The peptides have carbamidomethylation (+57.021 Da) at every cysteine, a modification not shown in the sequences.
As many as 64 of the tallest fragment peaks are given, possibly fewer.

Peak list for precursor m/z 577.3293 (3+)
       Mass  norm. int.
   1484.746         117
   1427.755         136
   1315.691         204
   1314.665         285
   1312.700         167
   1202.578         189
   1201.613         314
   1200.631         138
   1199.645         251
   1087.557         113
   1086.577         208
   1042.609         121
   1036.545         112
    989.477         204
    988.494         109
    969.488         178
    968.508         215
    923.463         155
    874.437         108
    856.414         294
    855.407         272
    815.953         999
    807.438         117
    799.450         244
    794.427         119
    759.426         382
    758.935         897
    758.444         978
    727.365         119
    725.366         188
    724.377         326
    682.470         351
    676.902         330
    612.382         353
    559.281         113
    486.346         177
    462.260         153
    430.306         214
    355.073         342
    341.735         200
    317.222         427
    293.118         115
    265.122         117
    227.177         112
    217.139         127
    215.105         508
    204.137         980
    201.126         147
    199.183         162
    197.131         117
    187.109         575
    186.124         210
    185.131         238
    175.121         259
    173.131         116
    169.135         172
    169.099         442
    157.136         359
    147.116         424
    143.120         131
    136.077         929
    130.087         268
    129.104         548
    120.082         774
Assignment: VDYENVRPDIVLLGK (99%)
Molecular formula: C78H128N20O24
Theoretical neutral mass: 1728.9410 Da
Precursor error: +14.5 ppm
Cleavages seen: 8 of 14
Source protein: Ornithine aminotransferase, mitochondrial (OAT, P04181)
Species: Homo sapiens
Residues the ladder does not order: N5-V11
Marked peaks: y1-H2O (129.104), y1-NH3 (130.087), Imm-Y (136.077), y1 (147.116), y2-H2O (186.124), a2 (187.109), y2 (204.137), b2 (215.105), y3 (317.222), y4 (430.306), y11^2 (612.382), y12^2 (676.902), y13^2 (758.444), y14-NH3^2 (807.438), y14^2 (815.953)

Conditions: The sample under study is from Homo sapiens. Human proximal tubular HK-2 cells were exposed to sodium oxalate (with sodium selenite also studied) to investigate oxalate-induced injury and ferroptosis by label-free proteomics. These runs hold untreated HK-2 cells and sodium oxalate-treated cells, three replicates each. Recorded for this sample: strain: HK-2; material: cells. Peptides were generated by digestion with trypsin. Spectra were recorded on Q Exactive using HCD fragmentation.